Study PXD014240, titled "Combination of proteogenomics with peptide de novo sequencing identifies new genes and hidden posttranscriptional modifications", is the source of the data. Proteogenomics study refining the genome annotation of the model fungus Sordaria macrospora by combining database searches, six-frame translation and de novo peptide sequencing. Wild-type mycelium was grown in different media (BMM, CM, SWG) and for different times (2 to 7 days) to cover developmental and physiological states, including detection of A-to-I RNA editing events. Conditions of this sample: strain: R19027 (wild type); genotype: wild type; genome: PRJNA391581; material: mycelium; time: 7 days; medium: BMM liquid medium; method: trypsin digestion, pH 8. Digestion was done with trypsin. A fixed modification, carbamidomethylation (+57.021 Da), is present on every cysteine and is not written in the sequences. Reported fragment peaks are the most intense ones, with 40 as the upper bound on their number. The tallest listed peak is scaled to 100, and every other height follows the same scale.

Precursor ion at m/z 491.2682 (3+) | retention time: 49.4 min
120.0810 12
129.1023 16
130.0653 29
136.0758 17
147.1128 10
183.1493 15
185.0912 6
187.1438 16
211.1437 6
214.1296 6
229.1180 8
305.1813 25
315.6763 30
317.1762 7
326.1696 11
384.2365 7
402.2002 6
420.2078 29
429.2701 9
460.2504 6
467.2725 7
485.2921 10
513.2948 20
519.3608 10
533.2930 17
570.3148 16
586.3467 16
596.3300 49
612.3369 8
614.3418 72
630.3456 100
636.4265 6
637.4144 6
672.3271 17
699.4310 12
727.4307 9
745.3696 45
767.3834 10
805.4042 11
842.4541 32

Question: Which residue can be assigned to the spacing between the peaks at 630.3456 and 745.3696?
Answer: With a residue mass of 115.0269, aspartate (D) matches the gap of 115.0240.

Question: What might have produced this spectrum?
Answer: GRIWTIDPIDGTK
Chance of being right: 99%

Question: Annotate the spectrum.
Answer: 129.1023 [y1-H2O]; 147.1128 [y1]; 183.1493 [internal PI-CO]; 211.1437 [internal PI]; 214.1296 [b2]; 229.1180 [internal ID]; 305.1813 [y3]; 315.6763 [y6 2+]; 326.1696 [internal IDP]; 402.2002 [y4-H2O]; 420.2078 [y4]; 513.2948 [b4]; 533.2930 [y5]; 586.3467 [a5]; 596.3300 [b5-H2O]; 612.3369 [y6-H2O]; 614.3418 [b5]; 630.3456 [y6]; 699.4310 [a6]; 727.4307 [b6]; 745.3696 [y7]; 842.4541 [b7]

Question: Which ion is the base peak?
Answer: m/z 630.3456 represents y6, namely the last 6 residues (PIDGTK), charge 1+.

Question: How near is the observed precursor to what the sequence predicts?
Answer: Calculated m/z 491.2683 implies an error of -0.2 ppm.

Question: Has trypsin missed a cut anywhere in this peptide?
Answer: 1: after R2.